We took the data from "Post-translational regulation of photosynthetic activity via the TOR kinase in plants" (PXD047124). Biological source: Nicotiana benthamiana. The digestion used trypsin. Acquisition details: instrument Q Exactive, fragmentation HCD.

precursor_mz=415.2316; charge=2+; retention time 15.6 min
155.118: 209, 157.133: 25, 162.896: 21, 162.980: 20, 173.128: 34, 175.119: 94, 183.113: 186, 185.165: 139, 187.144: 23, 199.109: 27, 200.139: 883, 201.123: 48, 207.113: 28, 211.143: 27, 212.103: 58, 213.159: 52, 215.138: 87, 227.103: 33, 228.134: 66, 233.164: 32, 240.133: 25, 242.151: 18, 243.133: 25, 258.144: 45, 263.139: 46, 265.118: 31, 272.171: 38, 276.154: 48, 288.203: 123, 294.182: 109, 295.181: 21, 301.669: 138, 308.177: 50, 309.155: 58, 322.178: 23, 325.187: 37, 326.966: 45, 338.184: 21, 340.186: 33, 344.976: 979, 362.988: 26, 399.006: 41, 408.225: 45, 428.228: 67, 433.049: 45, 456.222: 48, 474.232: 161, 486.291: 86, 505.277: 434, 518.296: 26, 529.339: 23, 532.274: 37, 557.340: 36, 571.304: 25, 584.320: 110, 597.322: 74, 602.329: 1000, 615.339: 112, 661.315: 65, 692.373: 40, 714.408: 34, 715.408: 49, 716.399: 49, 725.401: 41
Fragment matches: 294.18 (y2 +FK) | 408.23 (y3 +N) | 505.28 (y4 +P) | 602.33 (y5 +P) | 301.67 (y5++) | 715.41 (y6 +L) | 228.13 (b2 +NL) | 325.19 (b3 +P) | 200.14 (a2) | 211.14 (int. LP) | 212.10 (int. PN) | 309.16 (int. PPN) | 456.22 (int. PPNF)
Leading candidate: NLPPNFK
Est. probability: 99%
Mods: none
Elemental formula: C39H60N10O10
Calculated monoisotopic mass: 828.4494 Da
Cleavages seen: 5 of 6
Neutral mass: 828.449 Da
Order not shown by the fragments: F6-K7